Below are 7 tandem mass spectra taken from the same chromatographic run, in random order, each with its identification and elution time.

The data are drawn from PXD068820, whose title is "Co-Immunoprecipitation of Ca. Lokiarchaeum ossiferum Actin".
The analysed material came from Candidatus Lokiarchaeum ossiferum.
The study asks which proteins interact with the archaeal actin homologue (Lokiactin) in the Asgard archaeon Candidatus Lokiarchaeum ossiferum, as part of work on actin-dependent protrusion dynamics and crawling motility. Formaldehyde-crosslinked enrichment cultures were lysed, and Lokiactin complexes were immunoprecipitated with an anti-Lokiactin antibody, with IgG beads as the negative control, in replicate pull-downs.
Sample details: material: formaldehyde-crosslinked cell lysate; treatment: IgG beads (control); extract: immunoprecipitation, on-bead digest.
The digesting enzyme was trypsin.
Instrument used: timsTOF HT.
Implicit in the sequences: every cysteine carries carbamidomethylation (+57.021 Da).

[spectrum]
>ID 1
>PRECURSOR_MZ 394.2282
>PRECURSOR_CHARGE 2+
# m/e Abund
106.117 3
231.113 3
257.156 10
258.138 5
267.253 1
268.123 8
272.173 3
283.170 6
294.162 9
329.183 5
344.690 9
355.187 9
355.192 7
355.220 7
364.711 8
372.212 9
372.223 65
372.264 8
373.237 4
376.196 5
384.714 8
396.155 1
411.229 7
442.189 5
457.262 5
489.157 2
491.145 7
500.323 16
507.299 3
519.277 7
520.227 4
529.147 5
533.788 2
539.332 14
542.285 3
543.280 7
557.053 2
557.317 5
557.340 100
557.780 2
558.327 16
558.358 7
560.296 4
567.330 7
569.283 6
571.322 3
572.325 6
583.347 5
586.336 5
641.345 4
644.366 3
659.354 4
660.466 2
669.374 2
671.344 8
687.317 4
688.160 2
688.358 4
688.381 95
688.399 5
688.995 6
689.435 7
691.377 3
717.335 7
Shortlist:
  VMGKPQK (95%)
Annotated peaks: 557.340: y(5), 688.381: y(6), 372.223: y(3), 500.323: y(4), 344.690: y(6)++, 671.344: y(6)-NH3, 355.192: y(3)-NH3, 641.345: b(6), 231.113: b(2)
RT: 10.2 min

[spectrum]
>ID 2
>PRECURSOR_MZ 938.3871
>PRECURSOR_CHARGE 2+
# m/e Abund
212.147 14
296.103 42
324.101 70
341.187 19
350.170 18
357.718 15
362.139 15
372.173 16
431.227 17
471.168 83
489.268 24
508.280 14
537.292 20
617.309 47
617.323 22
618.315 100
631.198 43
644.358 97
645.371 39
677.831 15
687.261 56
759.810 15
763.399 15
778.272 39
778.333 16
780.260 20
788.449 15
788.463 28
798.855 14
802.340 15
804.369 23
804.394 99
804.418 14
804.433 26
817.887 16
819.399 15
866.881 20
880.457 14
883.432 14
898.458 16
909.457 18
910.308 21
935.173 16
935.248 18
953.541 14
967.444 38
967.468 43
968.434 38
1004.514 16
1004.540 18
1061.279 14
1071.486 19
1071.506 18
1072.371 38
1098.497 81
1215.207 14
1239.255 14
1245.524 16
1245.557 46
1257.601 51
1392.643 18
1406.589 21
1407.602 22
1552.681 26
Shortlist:
  CYFCFMYCPEGTIK (99%)
Annotated peaks: 804.394: y(7), 644.358: y(6), 471.168: b(3), 1098.497: y(9), 324.101: b(2), 1245.557: y(10), 631.198: b(4), 296.103: a(2), 778.272: b(5), 967.444: y(8), 1072.371: b(7), 1552.681: y(12)
RT: 54.0 min

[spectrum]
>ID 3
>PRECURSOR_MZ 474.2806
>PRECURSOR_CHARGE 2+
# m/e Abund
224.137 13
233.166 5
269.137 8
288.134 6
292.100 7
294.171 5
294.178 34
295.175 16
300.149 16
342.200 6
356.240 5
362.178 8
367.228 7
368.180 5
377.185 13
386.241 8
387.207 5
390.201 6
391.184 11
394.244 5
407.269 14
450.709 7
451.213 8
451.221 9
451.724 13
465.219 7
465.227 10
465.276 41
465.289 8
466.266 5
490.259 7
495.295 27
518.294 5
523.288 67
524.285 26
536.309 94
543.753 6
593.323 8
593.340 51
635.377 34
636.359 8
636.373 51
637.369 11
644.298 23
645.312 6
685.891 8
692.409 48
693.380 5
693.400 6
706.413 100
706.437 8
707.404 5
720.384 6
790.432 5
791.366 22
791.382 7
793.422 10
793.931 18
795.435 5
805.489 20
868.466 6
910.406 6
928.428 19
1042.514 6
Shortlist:
  QLAVEIFK (99%)
Annotated peaks: 706.413: y(6), 536.309: y(4), 523.288: b(5)-H2O, 636.373: b(6)-H2O, 465.276: p-H2O++, 294.178: y(2), 635.377: y(5), 295.175: b(3)-H2O, 407.269: y(3), 224.137: b(2)-H2O, 342.200: VEI internal, 390.201: EIF internal, 394.244: b(4)-H2O, 518.294: y(4)-H2O
RT: 45.1 min

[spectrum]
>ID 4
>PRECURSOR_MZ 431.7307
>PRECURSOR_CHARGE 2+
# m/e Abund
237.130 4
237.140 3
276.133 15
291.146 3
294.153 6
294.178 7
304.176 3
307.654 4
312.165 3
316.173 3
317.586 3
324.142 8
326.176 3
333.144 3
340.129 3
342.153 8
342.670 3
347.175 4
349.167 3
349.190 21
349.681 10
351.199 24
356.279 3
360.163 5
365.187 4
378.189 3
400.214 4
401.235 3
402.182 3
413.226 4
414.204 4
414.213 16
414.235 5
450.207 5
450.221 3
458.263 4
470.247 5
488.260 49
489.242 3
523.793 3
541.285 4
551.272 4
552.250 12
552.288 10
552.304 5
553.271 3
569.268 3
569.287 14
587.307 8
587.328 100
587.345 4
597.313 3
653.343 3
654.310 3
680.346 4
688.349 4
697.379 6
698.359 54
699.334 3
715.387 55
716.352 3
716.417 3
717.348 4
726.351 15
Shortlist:
  FQVHGFK (99%)
Annotated peaks: 587.328: y(5), 715.387: y(6), 698.359: y(6)-NH3, 488.260: y(4), 351.199: y(3), 276.133: b(2), 569.287: b(5), 552.250: b(5)-NH3, 349.681: y(6)-NH3++, 342.153: HGF internal, 294.178: y(2), 294.153: VHG internal, 470.247: y(4)-H2O, 551.272: b(5)-H2O, 541.285: a(5), 716.352: b(6), 699.334: b(6)-NH3
RT: 27.5 min

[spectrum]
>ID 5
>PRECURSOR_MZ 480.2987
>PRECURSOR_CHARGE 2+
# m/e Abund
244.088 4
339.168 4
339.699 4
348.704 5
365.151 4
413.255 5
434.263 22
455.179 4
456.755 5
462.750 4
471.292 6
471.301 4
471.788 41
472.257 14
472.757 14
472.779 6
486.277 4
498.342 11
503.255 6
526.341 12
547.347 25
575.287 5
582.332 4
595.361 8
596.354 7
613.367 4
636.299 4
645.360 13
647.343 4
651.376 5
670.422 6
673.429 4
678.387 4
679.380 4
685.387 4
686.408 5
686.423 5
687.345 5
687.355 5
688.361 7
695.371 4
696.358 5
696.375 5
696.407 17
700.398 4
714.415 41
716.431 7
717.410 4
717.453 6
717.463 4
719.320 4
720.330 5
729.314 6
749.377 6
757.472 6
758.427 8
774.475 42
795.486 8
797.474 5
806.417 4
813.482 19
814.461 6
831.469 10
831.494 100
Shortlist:
  KGGGILSTVK (99%)
Annotated peaks: 831.494: y(9), 774.475: y(8), 714.415: b(8), 471.788: p-NH3++, 547.347: y(5), 434.263: y(4), 813.482: b(9), 696.407: b(8)-H2O, 526.341: b(6), 498.342: a(6), 595.361: b(7)-H2O, 795.486: b(9)-H2O, 814.461: y(9)-NH3, 471.292: p-H2O++, 717.453: y(7), 686.423: a(8), 348.704: b(8)-H2O++, 413.255: b(5), 613.367: b(7)
RT: 25.6 min

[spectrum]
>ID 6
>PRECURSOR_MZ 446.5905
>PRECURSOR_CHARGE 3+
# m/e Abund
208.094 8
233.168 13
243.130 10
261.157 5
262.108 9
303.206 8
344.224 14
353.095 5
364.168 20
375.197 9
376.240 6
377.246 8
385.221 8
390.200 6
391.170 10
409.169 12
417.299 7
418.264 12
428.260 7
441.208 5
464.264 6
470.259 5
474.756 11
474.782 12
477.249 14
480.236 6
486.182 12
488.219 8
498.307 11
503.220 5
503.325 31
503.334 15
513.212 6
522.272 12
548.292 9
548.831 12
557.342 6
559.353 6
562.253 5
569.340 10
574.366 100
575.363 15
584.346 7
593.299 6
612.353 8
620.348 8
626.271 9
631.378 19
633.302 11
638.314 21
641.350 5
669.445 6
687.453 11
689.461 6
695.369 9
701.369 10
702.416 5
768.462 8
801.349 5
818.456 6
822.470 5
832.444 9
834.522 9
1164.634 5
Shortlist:
  ELFNFIASIRK (99%)
Annotated peaks: 574.366: y(5), 503.334: y(4), 344.224: y(6)++, 474.782: y(8)++, 522.272: LFNF internal, 687.453: y(6), 633.302: b(5)-H2O, 243.130: b(2), 834.522: y(7), 428.260: ASIR internal, 390.200: b(3), 669.445: y(6)-H2O, 557.342: y(5)-NH3
RT: 53.0 min

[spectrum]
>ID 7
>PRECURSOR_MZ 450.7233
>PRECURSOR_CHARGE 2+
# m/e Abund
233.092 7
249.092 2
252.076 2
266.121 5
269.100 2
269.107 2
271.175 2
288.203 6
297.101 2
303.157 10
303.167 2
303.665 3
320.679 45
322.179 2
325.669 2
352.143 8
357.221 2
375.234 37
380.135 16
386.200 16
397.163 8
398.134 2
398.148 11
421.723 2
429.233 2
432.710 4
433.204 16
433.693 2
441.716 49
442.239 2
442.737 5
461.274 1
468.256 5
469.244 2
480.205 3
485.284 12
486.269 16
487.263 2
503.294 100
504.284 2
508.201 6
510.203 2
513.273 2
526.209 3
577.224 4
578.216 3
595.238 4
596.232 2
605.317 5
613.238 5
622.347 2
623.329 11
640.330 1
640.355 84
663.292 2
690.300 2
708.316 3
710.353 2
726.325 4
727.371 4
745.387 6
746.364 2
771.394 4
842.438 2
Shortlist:
  EMHQSIR (99%)
Annotated peaks: 503.294: y(4), 640.355: y(5), 441.716: p-H2O++, 320.679: y(5)++, 375.234: y(3), 486.269: y(4)-NH3, 386.200: y(6)++, 380.135: b(3)-H2O, 485.284: y(4)-H2O, 623.329: y(5)-NH3, 398.148: b(3), 397.163: MHQ internal, 233.092: a(2), 288.203: y(2), 508.201: b(4)-H2O, 613.238: b(5), 771.394: y(6), 726.325: b(6), 526.209: b(4), 708.316: b(6)-H2O, 269.107: MH internal, 271.175: y(2)-NH3, 357.221: y(3)-H2O, 622.347: y(5)-H2O
RT: 12.5 min